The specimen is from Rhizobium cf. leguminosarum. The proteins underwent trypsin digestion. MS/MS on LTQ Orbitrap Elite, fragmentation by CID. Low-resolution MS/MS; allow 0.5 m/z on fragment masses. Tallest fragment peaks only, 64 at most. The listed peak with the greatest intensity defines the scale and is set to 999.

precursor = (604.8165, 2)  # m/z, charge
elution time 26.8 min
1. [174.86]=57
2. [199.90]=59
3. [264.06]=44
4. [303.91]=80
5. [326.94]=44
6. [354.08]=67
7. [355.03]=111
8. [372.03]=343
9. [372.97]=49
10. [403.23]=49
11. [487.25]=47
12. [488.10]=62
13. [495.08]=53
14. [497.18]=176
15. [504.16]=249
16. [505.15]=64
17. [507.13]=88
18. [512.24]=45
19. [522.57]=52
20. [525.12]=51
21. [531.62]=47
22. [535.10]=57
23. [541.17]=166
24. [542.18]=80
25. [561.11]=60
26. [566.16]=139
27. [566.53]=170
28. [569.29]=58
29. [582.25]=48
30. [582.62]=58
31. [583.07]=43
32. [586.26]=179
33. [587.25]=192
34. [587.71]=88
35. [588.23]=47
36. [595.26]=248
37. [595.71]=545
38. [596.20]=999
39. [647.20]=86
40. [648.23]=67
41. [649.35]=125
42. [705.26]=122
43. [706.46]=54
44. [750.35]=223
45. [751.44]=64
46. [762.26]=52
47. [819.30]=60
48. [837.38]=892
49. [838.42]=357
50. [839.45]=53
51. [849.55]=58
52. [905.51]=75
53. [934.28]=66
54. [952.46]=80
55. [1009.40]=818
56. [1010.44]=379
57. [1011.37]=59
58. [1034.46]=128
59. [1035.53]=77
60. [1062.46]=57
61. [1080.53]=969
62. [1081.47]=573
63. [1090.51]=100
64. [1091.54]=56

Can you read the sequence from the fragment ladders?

The precursor ion at m/z 604.8165 carries charge 2+, so its neutral mass is 1207.618 Da.

In the y series, reading runs from the C-terminus and begins at water plus a proton (19.018):
y(n) 403.23: +384.21 = residues left unassigned
y(n) 504.16: +100.93 = T
y(n) 750.35: +246.19 = a gap, perhaps D + M, or F + V, or M(+15.99) + V
y(n) 837.38: +87.03 = S
y(n) 952.46: +115.08 = D
y(n) 1009.40: +56.94 = G
y(n) 1080.53: +71.13 = A
How far from the last y ion to MH+? 128.10 = K/Q

Stepping through the b ions from the N-terminus, beginning from a proton (1.007):
b(n) 372.03: +371.02 = residues left unassigned
b(n) 705.26: +333.23 = a gap, perhaps F + W, or M(+15.99) + W
b(n) 905.51: +200.25 = a gap, perhaps A + E, or L/I + S, or T + V
b(n) 1034.46: +128.95 = E
Last b ion to whole peptide (MH+, less water): 156.16 = R

The complement of y 403.23 lies 99.11 from b 905.51: V

These singly charged ions give only part of the sequence: (K/Q)AGDS[246.19]TVER.

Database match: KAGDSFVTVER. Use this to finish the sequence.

246.19 Da is FV, whose residues add up to 246.137.
Its calculated mass is 1207.620 Da, and the precursor gives 1207.618.

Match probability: 0.99
Fragment annotation: 354.08 b4-H2O, 355.03 b4-NH3, 372.03 b4, 372.97 b4 13C, 403.23 y3, 487.25 y4-NH3, 504.16 y4, 541.17 y10++, 586.26 y5-NH3, 596.20 precursor-H2O++, 705.26 b7, 706.46 b7 13C, 750.35 y6, 751.44 y6 13C, 819.30 y7-H2O, 837.38 y7, 838.42 y7 13C, 905.51 b9, 952.46 y8, 1009.40 y9, 1010.44 y9 13C, 1034.46 b10, 1035.53 b10 13C, 1062.46 y10-H2O, 1080.53 y10, 1081.47 y10 13C